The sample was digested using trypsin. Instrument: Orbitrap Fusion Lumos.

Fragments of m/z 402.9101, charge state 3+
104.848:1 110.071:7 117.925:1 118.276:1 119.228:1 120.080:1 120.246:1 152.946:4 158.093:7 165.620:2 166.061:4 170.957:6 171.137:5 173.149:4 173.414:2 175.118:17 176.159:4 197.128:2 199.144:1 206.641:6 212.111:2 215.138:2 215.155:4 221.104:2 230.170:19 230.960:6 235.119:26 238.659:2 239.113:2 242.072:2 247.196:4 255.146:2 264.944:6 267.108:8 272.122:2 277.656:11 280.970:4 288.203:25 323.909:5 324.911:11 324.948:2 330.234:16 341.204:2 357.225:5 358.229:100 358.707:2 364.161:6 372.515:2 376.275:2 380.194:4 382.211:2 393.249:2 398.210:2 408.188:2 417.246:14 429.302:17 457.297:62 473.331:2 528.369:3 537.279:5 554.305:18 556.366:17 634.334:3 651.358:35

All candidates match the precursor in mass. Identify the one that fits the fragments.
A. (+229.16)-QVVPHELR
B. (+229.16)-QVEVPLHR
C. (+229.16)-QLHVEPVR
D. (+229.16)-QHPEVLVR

A fits best.

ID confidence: very strong
Marked peaks: 110.071 imm. H, 158.093 y1-NH3, 175.118 y1, 197.128 internal-VP, 199.144 internal-VV, 230.170 intact tag, 235.119 internal-PH, 239.113 internal-HE-CO, 267.108 internal-HE, 277.656 y4++, 288.203 y2, 330.234 a1, 358.229 b1, 364.161 internal-PHE, 380.194 internal-HEL, 417.246 y3, 429.302 a2, 457.297 b2, 528.369 a3, 537.279 y4-NH3, 554.305 y4, 556.366 b3, 634.334 y5-NH3, 651.358 y5